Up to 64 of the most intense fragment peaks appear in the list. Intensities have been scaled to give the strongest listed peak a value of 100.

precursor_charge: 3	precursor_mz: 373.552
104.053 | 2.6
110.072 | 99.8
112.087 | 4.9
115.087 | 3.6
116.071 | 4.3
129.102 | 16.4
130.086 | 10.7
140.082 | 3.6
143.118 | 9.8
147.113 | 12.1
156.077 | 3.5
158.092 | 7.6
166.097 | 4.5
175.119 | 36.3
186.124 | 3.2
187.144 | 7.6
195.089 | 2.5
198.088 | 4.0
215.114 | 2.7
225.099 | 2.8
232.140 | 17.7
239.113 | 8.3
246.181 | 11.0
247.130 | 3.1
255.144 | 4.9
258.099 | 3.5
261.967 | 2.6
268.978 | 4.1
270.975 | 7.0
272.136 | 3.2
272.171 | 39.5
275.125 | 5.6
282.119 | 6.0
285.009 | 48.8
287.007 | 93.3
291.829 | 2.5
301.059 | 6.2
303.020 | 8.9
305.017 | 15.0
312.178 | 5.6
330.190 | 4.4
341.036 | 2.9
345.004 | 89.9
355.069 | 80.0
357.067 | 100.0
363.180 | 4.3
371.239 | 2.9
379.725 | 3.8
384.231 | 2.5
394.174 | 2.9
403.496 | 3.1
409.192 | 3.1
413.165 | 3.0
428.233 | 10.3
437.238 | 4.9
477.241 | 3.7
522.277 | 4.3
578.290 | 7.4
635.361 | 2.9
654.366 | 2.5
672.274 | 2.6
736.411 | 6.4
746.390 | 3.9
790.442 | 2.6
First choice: HTIIHRDVK
Est. probability: 95%
Next best: none
PTMs: none; Calculated monoisotopic mass: 1117.6356 Da; Backbone bonds with an ion: 6 of 8; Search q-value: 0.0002; Precursor neutral mass: 1117.634 Da
Peak annotations: 110.072: Imm-H, 129.102: y1-H2O, 147.113: y1, 246.181: y2, 130.086: y1-NH3, 428.233: b7-H2O(2+), 239.113: b2, 437.238: b7(2+), 112.087: Imm-R-NH3, 379.725: b6(2+), 384.231: y6(2+), 654.366: y5

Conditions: Cleavage enzyme: trypsin. The mass spectrometer used was Q Exactive HF, with HCD as the fragmentation method.